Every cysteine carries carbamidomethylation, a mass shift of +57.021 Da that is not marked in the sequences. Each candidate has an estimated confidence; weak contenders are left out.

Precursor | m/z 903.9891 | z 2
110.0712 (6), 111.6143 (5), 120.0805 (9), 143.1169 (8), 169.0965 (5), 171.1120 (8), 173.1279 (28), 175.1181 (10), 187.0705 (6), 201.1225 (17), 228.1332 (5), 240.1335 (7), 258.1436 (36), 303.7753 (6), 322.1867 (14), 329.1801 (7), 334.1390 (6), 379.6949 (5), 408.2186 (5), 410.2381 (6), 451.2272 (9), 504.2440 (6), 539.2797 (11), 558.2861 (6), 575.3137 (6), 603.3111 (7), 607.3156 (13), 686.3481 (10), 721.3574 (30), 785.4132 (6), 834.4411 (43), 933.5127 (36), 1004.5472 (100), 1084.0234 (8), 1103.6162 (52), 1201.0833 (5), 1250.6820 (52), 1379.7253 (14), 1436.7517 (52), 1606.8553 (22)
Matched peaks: 175.1181 y1 +R; 322.1867 y2 +F; 451.2272 y3 +E; 607.3156 y5 +GV; 721.3574 y6 +N; 834.4411 y7 +L; 933.5127 y8 +V; 1004.5472 y9 +A; 1103.6162 y10 +V; 1250.6820 y11 +F; 1379.7253 y12 +E; 1436.7517 y13 +G; 1606.8553 y15 +GL; 201.1225 b2 +TV; 258.1436 b3 +G; 240.1335 b3-H2O; 410.2381 b5-H2O; 539.2797 b6-H2O; 686.3481 b7-H2O; 785.4132 b8-H2O; 173.1279 a2; 143.1169 int. GL-CO; 171.1120 int. GL; 187.0705 int. GE; 228.1332 int. LN; 334.1390 int. GEF; 120.0805 F immonium
Assignment: TVGLGEFVAVLNGVEFR [almost certain, 99%]
Mods: none
Share of listed intensity explained: 89%
Bonds covered: 14 of 16
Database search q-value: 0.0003
Residues whose order the peaks leave open: T1-V2, G13-V14

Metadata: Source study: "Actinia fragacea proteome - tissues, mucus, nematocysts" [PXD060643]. Biological source: Actinia fragacea. Sample details: extract: SDT buffer protein extract, trypsin digest. Enzyme: trypsin. Acquisition details: instrument Q Exactive HF, fragmentation HCD.